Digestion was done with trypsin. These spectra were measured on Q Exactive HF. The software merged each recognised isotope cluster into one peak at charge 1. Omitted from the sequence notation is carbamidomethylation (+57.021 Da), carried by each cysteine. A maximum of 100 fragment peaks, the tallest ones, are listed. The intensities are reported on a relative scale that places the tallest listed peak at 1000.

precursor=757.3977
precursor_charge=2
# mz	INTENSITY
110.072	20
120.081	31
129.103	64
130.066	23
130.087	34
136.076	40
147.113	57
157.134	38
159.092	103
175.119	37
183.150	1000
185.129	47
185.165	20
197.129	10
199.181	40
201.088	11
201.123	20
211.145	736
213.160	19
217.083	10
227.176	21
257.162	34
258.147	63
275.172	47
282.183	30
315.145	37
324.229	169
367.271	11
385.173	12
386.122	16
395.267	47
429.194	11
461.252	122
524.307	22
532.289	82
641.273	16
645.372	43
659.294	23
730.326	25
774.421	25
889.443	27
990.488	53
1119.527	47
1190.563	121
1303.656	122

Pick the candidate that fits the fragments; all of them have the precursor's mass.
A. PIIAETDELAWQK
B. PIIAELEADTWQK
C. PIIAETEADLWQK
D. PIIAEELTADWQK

PIIAETDELAWQK, labeled A. Matches (b and y ions) = 15 for A, 11 for B, 12 for C and 11 for D.

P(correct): 0.99
Matched peaks:
y1+	147.113
y2+	275.172
y3+	461.252
y4+	532.289
y5+	645.372
y6+	774.421
y7+	889.443
y8+	990.488
y9+	1119.527
y10+	1190.563
y11+	1303.656
b2+	211.145
b3+	324.229
b4+	395.267
b5+	524.307
y1-H2O+	129.103
y1-NH3+	130.087
y2-H2O+	257.162
y2-NH3+	258.147
a2+	183.150
a4+	367.271
int IA-CO	157.134
int IA	185.129
int II-CO	199.181
int AE	201.088
int TD	217.083
int II	227.176
int WQ	315.145
imm. W	159.092